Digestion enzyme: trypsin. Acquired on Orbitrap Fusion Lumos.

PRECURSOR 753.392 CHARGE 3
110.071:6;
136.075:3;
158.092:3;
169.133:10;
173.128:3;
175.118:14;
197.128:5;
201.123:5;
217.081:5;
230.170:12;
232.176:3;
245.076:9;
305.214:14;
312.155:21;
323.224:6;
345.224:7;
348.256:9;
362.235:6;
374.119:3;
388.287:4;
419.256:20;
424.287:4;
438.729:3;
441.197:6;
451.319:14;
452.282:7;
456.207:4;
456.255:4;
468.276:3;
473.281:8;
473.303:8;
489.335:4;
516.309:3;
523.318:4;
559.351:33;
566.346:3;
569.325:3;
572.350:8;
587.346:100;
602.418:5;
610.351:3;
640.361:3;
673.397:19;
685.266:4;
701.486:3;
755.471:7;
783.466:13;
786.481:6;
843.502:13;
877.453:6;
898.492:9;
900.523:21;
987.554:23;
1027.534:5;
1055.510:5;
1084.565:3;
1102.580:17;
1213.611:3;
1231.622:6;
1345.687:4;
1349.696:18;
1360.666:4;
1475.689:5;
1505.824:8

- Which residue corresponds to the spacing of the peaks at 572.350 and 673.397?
  Gap: 101.047 | Match: threonine (T) | Residue mass: 101.048

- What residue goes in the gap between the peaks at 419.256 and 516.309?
  Here the gap is 97.053, a match for proline (P) with its residue mass of 97.053.

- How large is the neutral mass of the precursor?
  From (m/z − 1.00728) × 3 we get 2257.154 Da.

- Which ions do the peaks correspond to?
  * 175.118 = y(1) +R
* 345.224 = y(3) +GL
* 473.281 = y(4) +Q
* 572.350 = y(5) +V
* 673.397 = y(6) +T
* 786.481 = y(7) +L
* 843.502 = y(8) +G
* 900.523 = y(9) +G
* 987.554 = y(10) +S
* 1102.580 = y(11) +D
* 1231.622 = y(12) +E
* 1360.666 = y(13) +E
* 1475.689 = y(14) +D
* 362.235 = b(1) +[TMTpro]-G
* 419.256 = b(2) +G
* 516.309 = b(3) +P
* 587.346 = b(4) +A
* 783.466 = b(6) +PV
* 898.492 = b(7) +D
* 1027.534 = b(8) +E
* 158.092 = y(1)-NH3
* 456.255 = y(4)-NH3
* 1084.565 = y(11)-H2O
* 1213.611 = y(12)-H2O
* 559.351 = a(4)
* 755.471 = a(6)
* 169.133 = internal PV-CO
* 173.128 = internal TV-CO
* 197.128 = internal PV
* 201.123 = internal TV
* 217.081 = internal DE-CO
* 245.076 = internal DE
* 312.155 = internal PVD
* 374.119 = internal DEE
* 441.197 = internal PVDE
* 685.266 = internal PVDEED
* 305.214 = cleaved tag

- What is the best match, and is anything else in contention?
  - [TMTpro]-GGPAPVDEEDSGGLTVQGLR (confident)

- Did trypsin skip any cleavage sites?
  It has none.

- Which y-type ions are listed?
  y1, y3, y4, y5, y6, y7, y8, y9, y10, y11, y12, y13 and y14.

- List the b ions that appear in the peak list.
  b1, b2, b3, b4, b6, b7 and b8.